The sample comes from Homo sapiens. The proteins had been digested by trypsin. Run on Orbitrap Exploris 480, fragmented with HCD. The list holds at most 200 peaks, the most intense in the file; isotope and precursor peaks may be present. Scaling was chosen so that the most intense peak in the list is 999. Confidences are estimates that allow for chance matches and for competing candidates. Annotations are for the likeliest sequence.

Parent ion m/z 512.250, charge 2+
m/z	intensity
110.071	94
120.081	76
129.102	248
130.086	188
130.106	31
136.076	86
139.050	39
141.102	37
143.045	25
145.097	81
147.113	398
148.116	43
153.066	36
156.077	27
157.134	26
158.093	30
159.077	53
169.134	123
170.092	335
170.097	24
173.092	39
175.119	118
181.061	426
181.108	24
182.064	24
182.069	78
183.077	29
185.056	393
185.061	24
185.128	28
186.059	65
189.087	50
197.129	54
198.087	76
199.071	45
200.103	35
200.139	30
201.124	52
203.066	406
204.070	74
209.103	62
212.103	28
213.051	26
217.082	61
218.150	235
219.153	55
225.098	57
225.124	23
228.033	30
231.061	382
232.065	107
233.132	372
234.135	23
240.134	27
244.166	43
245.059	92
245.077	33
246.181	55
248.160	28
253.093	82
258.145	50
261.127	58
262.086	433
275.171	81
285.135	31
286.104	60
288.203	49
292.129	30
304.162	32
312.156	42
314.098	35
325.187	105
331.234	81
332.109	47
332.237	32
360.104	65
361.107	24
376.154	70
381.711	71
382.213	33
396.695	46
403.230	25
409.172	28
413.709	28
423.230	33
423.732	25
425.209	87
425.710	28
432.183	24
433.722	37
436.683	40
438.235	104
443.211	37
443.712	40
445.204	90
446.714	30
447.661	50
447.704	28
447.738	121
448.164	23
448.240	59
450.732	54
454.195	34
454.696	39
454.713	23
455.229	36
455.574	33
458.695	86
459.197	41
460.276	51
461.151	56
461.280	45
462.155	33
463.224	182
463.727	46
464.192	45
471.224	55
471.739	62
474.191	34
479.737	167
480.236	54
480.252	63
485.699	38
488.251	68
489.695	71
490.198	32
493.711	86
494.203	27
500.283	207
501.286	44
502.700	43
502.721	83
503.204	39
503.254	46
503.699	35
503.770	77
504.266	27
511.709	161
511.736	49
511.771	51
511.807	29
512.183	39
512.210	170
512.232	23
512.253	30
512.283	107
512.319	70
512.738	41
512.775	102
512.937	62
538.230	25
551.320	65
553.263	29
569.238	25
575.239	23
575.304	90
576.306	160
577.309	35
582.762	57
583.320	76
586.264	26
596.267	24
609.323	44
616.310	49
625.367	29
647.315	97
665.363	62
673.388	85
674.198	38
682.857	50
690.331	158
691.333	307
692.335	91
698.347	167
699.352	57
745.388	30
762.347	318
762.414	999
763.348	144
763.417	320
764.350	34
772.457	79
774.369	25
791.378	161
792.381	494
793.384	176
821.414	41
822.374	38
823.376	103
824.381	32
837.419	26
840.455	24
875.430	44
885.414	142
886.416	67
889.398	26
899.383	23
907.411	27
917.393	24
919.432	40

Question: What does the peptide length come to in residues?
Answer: Residue count: 8.

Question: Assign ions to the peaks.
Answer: [(147.113, "y1 +K"), (275.171, "y2 +Q"), (438.235, "y3 +Y"), (551.320, "y4 +L"), (665.363, "y5 +N"), (762.414, "y6 +P"), (381.711, "y6(2+)"), (455.229, "y7(2+) +M[+15.9949]"), (262.086, "b2 +NM[+15.9949]"), (586.264, "b5 +PNL"), (129.102, "y1-H2O"), (130.086, "y1-NH3"), (258.145, "y2-NH3"), (745.388, "y6-NH3"), (423.230, "y7-CH4SO(2+)"), (446.714, "y7-NH3(2+)"), (198.087, "b2-CH4SO"), (245.059, "b2-NH3"), (569.238, "b5-NH3"), (480.252, "p-CH4SO(2+)"), (512.253, "p(2+)"), (325.187, "int(PNL)"), (488.251, "int(PNLY)"), (616.310, "int(PNLYQ)"), (136.076, "imm Y"), (130.106, "y1-H2O iso1"), (148.116, "y1 iso1"), (382.213, "y6(2+) iso1"), (423.732, "y7-CH4SO(2+) iso1"), (763.417, "y6 iso1")]

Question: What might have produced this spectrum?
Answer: NM[+15.9949]PNLYQK
Match confidence: confident, 99%

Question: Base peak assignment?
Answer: Assignment for m/z 762.414: y6, i.e. the last 6 residues (PNLYQK), charge 1+.